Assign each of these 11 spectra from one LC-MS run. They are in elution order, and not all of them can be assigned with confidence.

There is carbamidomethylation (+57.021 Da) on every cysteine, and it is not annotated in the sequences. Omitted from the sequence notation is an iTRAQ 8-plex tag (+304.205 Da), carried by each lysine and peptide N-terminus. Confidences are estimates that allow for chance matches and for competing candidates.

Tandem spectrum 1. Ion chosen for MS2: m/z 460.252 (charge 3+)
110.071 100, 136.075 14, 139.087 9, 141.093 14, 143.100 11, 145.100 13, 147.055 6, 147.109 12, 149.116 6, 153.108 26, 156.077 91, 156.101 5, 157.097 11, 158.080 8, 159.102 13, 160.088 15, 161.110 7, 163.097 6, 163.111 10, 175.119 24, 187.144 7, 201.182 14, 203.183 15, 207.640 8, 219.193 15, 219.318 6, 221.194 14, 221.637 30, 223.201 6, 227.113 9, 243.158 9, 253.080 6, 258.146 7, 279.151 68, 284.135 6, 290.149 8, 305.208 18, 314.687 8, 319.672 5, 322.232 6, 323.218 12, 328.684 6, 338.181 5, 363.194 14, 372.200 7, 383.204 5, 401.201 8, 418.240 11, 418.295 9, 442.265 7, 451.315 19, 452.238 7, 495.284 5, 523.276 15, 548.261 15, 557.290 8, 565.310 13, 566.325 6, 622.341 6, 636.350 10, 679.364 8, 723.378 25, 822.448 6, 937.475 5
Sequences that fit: unknown

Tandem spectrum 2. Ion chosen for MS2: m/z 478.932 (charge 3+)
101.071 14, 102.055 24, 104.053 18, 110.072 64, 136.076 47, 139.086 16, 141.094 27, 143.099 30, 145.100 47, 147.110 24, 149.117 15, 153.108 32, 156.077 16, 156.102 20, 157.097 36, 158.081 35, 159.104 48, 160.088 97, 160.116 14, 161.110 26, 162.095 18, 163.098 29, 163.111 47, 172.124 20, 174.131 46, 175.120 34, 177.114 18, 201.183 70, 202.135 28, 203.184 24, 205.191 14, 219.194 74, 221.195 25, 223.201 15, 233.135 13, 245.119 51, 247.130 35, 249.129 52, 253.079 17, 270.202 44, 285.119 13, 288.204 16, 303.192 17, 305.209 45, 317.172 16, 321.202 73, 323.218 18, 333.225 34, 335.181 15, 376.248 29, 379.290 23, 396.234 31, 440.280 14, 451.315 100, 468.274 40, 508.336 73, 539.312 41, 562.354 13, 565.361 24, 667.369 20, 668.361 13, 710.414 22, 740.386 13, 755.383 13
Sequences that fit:
- YAQEMGK (65%)
Matched peaks: 451.315 y1; 508.336 y2; 136.076 imm Y; 305.209 cleaved tag; 539.312 b2; 468.274 b1; 102.055 imm E; 667.369 b3; 104.053 imm M; 440.280 a1; 101.071 imm Q

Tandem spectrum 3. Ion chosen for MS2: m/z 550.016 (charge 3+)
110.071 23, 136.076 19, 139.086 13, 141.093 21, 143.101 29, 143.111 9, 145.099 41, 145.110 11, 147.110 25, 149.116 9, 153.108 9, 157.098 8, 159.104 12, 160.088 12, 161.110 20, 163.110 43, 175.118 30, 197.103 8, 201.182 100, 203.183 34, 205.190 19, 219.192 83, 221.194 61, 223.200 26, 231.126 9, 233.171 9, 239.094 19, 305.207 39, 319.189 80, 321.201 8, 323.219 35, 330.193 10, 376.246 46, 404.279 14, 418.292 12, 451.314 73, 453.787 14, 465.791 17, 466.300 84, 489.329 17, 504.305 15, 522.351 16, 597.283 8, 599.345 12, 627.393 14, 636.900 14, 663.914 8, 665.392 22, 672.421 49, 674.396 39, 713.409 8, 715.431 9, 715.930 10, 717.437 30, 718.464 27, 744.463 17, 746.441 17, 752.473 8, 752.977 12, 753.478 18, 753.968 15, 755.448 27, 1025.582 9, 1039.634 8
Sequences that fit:
- AILDGRPVAK (90%)
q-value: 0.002
Matched peaks: 466.300 y6^2; 451.314 y1; 376.246 b1; 717.437 b4; 718.464 y4; 489.329 b2; 522.351 y2; 636.900 y9^2

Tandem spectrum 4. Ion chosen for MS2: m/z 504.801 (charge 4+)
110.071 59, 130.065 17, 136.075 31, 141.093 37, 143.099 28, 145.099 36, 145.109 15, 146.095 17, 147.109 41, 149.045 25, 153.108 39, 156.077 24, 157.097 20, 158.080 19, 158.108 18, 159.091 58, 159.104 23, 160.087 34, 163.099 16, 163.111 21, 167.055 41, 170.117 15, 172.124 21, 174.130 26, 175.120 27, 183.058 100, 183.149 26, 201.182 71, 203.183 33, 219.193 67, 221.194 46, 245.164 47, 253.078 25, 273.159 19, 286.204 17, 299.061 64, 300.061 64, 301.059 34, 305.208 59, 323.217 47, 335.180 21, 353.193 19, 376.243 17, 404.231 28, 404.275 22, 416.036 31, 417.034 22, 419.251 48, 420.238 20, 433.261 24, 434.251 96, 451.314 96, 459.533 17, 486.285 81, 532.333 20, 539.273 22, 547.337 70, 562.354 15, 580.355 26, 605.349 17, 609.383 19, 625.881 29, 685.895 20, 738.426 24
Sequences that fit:
- EIVGDKWEK (90%)
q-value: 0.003
Matched peaks: 434.251 b1; 451.314 y1; 547.337 b2; 305.208 cleaved tag; 159.091 imm W; 625.881 b6^2; 580.355 y2; 685.895 y6^2; 562.354 y2-H2O

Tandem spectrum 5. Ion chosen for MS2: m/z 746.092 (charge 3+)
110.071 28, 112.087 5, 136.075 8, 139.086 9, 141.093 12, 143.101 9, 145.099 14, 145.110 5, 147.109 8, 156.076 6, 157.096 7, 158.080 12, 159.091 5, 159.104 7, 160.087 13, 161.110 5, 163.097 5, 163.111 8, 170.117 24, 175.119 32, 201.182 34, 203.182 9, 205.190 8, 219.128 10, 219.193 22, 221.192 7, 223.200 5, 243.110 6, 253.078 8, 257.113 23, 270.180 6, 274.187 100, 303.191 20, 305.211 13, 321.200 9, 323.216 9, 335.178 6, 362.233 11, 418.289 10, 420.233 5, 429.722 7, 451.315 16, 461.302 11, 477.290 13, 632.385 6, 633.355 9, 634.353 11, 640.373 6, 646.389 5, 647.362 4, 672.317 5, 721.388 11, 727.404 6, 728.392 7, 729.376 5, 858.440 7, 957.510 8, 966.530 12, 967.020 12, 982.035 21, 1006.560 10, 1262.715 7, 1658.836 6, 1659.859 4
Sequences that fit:
- GVMEHVPVVTRPLQDVR (90%)
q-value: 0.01
Matched peaks: 274.187 y2; 175.119 y1; 110.071 imm H; 982.035 b15^2; 305.211 cleaved tag; 461.302 b2; 721.388 b4; 362.233 b1; 957.510 b6; 429.722 b5^2; 1262.715 y11-NH3; 858.440 b5; 640.373 y11^2; 727.404 y6; 112.087 imm R-NH3

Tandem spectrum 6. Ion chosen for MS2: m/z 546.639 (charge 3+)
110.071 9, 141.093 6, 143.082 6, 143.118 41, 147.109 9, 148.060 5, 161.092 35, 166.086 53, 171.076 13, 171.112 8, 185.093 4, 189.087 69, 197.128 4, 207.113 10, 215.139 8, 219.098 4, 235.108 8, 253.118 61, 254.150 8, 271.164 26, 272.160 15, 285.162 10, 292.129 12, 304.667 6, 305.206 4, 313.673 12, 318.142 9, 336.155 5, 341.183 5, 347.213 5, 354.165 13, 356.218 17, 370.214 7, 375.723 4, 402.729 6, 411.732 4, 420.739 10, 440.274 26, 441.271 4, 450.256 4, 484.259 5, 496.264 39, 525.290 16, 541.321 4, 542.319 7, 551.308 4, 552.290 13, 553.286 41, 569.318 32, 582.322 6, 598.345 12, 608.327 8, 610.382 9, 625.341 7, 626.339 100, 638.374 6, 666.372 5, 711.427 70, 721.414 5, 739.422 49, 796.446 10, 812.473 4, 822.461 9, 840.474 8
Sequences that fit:
- TYQTELM(ox)K (30%)
Matched peaks: 711.427 y3; 569.318 b2; 356.218 y3^2; 598.345 y2; 420.739 y4^2; 822.461 y4-H2O; 840.474 y4; 305.206 cleaved tag; 411.732 y4-H2O^2; 551.308 b2-H2O; 541.321 a2

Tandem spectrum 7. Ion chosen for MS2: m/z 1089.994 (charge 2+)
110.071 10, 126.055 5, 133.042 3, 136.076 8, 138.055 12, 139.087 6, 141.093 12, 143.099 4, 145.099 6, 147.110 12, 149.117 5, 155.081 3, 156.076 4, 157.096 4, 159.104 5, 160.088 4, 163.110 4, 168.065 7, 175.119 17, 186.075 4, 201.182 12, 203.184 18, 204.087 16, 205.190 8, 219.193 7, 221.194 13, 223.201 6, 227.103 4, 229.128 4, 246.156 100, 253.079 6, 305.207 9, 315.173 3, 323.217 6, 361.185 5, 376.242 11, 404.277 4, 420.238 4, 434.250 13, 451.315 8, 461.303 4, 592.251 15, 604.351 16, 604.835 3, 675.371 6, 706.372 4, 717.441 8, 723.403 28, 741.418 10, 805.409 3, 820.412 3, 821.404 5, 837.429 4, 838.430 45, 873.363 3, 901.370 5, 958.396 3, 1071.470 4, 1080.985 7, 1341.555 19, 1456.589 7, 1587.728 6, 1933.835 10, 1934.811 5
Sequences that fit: no confident match

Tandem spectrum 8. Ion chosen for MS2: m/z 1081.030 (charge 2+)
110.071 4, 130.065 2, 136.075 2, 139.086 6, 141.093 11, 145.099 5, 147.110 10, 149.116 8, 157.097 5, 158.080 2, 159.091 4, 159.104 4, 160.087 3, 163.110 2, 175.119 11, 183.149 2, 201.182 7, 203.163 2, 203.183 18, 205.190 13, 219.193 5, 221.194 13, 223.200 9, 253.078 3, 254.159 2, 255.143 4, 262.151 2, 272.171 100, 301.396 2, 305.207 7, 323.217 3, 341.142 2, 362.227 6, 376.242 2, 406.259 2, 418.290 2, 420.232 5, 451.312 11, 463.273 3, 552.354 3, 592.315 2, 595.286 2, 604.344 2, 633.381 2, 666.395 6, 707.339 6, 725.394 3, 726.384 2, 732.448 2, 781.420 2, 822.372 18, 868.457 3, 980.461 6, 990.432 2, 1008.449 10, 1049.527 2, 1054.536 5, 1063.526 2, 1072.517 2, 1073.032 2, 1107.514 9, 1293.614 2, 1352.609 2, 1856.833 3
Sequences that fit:
- GTEDDWVWSDNTK (98%)
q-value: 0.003
Matched peaks: 822.372 b5; 451.312 y1; 1008.449 b6; 1107.514 b7; 305.207 cleaved tag; 707.339 b4; 666.395 y3; 362.227 b1; 1054.536 y6; 159.091 imm W; 868.457 y5; 552.354 y2; 463.273 b2; 592.315 b3; 1072.517 parent-NH3^2; 1293.614 b8; 781.420 y4; 990.432 b6-H2O

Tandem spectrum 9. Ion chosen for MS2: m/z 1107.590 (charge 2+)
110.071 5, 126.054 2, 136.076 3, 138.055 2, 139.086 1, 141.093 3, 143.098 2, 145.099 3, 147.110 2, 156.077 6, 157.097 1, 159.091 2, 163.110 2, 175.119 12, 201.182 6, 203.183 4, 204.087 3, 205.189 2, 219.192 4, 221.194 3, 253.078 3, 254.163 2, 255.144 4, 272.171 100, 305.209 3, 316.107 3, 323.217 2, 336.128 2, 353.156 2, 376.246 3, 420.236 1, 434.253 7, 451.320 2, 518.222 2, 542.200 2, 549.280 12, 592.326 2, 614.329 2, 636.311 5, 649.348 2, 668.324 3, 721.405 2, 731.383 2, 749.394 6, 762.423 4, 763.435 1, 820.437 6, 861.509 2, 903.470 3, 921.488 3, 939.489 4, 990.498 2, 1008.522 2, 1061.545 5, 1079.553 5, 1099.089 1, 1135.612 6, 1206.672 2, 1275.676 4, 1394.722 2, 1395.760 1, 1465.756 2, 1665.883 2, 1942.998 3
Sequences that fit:
- EDSLATSAPVPVENLDPR (90%)
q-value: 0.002
Matched peaks: 272.171 y2; 549.280 b2; 175.119 y1; 434.253 b1; 820.437 b5; 749.394 b4; 1135.612 y10; 636.311 b3; 1061.545 b8-H2O; 1079.553 b8; 255.144 y2-NH3; 939.489 y8; 1275.676 b10; 1942.998 b16; 668.324 PVENLD internal; 921.488 b6; 903.470 b6-H2O; 1008.522 b7; 731.383 b4-H2O; 721.405 a4; 990.498 b7-H2O; 254.163 y2-H2O; 1394.722 y13; 1465.756 y14; 1665.883 y16; 1206.672 y11; 614.329 y5; 1099.089 parent-NH3^2

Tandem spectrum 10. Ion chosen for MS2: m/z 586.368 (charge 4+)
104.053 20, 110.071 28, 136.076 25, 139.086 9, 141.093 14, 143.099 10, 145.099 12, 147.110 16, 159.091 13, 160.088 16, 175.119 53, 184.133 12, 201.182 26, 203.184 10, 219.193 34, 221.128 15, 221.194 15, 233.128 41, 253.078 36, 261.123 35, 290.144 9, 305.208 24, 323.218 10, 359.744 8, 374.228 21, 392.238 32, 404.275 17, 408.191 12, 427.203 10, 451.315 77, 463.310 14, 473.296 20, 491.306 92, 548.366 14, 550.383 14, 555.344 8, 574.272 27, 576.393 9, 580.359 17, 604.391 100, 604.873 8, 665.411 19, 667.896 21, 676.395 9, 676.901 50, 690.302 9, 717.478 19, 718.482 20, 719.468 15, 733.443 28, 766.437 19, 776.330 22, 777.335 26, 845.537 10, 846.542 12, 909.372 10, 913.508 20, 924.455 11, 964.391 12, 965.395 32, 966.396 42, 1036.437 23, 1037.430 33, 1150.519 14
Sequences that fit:
- KAAETVSGLVLDVK (90%)
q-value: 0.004
Matched peaks: 451.315 y1; 676.901 b8^2; 733.443 b9^2; 667.896 b8-H2O^2; 665.411 y3; 550.383 y2; 555.344 b5^2; 604.873 b6^2

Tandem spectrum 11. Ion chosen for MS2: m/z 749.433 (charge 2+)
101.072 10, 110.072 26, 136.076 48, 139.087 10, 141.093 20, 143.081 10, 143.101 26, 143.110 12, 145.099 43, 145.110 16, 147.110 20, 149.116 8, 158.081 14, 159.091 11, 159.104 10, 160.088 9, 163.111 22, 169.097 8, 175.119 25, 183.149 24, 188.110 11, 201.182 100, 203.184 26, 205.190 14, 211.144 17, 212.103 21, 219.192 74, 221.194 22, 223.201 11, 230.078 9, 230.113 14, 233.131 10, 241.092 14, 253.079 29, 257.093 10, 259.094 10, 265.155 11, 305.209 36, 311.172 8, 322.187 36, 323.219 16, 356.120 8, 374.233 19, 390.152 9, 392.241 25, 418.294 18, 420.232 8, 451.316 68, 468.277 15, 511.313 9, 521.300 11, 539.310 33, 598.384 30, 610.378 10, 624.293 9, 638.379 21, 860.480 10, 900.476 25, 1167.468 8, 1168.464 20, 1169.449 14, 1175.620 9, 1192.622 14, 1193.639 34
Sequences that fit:
- SFVFDFK (65%)
Matched peaks: 451.316 y1; 305.209 cleaved tag; 539.310 b2; 598.384 y2; 392.241 b1; 900.476 b5; 638.379 b3; 521.300 b2-H2O; 610.378 a3; 860.480 y4; 511.313 a2

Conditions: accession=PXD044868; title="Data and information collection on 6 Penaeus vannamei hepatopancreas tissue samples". The sample is from Penaeus vannamei. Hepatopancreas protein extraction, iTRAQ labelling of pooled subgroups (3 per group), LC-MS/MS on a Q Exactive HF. Conditions of this sample: material: hepatopancreas; treatment: white spot syndrome virus infection; time: 12 h post infection. Enzymatic digestion was performed using trypsin. The data come from Q Exactive HF.